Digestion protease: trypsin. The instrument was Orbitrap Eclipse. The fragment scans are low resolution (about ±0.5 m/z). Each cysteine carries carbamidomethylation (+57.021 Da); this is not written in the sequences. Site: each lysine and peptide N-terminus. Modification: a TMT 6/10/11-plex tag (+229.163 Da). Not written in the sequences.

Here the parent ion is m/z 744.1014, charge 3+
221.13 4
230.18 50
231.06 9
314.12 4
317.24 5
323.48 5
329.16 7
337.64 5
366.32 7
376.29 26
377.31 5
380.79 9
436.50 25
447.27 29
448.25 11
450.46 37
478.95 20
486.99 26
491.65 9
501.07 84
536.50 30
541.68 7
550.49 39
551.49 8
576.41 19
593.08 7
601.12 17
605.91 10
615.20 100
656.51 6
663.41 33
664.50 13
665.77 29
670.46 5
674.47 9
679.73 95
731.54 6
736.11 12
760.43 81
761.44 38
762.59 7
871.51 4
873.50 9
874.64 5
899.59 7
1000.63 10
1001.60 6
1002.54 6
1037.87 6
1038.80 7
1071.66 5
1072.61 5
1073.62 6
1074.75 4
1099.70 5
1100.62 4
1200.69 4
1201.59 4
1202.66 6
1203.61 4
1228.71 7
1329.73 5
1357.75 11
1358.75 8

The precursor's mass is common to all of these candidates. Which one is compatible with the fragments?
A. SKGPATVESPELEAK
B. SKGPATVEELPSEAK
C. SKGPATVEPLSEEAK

The peptide is SKGPATVEELPSEAK (B). Matched ions (b and y): 17 for A, 24 for B and 18 for C.

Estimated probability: 0.99
Fragment matches: 376.29 (y1) | 447.27 (y2) | 576.41 (y3) | 663.41 (y4) | 760.43 (y5) | 380.79 (y5^2+) | 873.50 (y6) | 317.24 (b1) | 674.47 (b2) | 731.54 (b3) | 366.32 (b3^2+) | 899.59 (b5) | 450.46 (b5^2+) | 1000.63 (b6) | 501.07 (b6^2+) | 1099.70 (b7) | 550.49 (b7^2+) | 1228.71 (b8) | 615.20 (b8^2+) | 1357.75 (b9) | 679.73 (b9^2+) | 736.11 (b10^2+) | 656.51 (b2-H2O) | 605.91 (b8-H2O^2+) | 670.46 (b9-H2O^2+) | 377.31 (y1 M+1) | 448.25 (y2 M+1) | 664.50 (y4 M+1) | 761.44 (y5 M+1) | 874.64 (y6 M+1) | 1001.60 (b6 M+1) | 1100.62 (b7 M+1) | 1358.75 (b9 M+1)